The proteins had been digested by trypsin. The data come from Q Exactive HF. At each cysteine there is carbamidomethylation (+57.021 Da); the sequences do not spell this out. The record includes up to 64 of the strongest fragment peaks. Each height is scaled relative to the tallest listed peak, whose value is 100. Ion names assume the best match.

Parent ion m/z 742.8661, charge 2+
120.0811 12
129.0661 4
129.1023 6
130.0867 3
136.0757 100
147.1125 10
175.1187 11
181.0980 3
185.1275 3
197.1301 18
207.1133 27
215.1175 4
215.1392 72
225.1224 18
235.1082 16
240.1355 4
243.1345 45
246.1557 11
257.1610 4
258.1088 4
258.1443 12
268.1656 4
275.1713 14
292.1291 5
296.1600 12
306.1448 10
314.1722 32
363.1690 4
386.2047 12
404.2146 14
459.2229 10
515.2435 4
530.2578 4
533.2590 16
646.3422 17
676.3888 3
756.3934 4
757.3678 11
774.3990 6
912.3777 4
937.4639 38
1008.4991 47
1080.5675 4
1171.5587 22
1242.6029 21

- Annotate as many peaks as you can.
  y1	147.1125
y2	275.1713
y3	404.2146
y4	533.2590
y5	646.3422
y6	774.3990
y7	937.4639
y8	1008.4991
y9	1171.5587
y10	1242.6029
b2	243.1345
b3	314.1722
y1-18	129.1023
y1-17	130.0867
y2-18	257.1610
y2-17	258.1443
y3-18	386.2047
y4-18	515.2435
y6-18	756.3934
y6-17	757.3678
b2-18	225.1224
b3-18	296.1600
b4-18	459.2229
b5-18	530.2578
a2	215.1392
int LA	185.1275
int AY-28	207.1133
int AY	235.1082
int EQ	258.1088
int YQ	292.1291
int AYA	306.1448
int AYQ	363.1690
immonium Y	136.0757

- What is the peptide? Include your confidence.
  ELAYAYQLEEQK
Confidence: almost certain, 99%